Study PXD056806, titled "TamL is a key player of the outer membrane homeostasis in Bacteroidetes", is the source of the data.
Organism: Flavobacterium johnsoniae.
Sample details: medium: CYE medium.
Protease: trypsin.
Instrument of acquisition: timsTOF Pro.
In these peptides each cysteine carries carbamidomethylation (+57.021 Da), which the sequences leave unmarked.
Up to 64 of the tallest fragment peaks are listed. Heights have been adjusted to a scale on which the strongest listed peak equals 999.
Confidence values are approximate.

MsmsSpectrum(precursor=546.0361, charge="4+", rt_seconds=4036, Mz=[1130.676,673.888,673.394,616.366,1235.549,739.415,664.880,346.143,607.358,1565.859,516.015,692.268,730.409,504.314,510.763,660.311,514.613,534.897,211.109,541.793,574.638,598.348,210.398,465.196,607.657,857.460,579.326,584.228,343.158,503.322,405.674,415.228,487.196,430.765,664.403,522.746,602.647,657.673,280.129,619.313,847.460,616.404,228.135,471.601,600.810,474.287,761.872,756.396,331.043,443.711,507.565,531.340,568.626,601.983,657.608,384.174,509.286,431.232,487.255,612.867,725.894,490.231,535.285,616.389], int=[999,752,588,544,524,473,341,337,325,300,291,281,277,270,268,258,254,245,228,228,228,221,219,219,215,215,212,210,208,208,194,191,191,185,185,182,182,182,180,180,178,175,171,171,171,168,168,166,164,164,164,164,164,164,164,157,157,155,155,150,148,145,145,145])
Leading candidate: NLDQFSMNTALSKDILKDK
Certainty: probable
Molecular formula: C94H157N25O32S; Precursor error: +0.3 ppm; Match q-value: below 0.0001; Protein: Outer membrane receptor for ferrienterochelin and colicins (SAMN05444388_102341, A0A1M5J1B1); Protein positions: 725-743; Species: Flavobacterium johnsoniae
Marked peaks:
b2-NH3 211.11
b2 228.14
b3 343.16
y4 503.32
y11-H2O²⁺ 607.36
y11²⁺ 616.37
y5 616.40
y12-NH3²⁺ 664.88
y12²⁺ 673.39
y13-NH3²⁺ 730.41
y15-NH3²⁺ 847.46
y10 1130.68
b11 1235.55